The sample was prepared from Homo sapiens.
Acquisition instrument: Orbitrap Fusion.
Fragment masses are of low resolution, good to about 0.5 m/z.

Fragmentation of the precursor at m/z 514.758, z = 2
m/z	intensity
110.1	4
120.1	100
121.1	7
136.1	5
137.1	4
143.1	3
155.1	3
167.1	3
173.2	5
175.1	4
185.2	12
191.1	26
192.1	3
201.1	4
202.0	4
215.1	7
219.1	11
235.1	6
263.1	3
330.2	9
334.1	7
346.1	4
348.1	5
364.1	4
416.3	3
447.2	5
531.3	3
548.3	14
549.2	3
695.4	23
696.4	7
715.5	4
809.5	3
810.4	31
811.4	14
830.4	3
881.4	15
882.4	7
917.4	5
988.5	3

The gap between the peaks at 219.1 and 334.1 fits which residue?
That is a gap of 115.0, so it matches aspartate (D) (residue mass 115.0).

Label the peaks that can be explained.
136.1 → Y immonium
167.1 → y1-H2O+
185.2 → y1+
191.1 → a2+
201.1 → b2-H2O+
219.1 → b2+
330.2 → y2-H2O+
334.1 → b3+
447.2 → y3+
531.3 → y4-NH3+
548.3 → y4+
549.2 → y4+ isotope
695.4 → y5+
696.4 → y5+ isotope
810.4 → y6+
811.4 → y6+ isotope
881.4 → y7+
882.4 → y7+ isotope

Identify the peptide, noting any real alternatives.
FADFTVYR[Label:13C(6)15N(4)] (0.99)

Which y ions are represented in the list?
y1, y3, y4, y5, y6 and y7.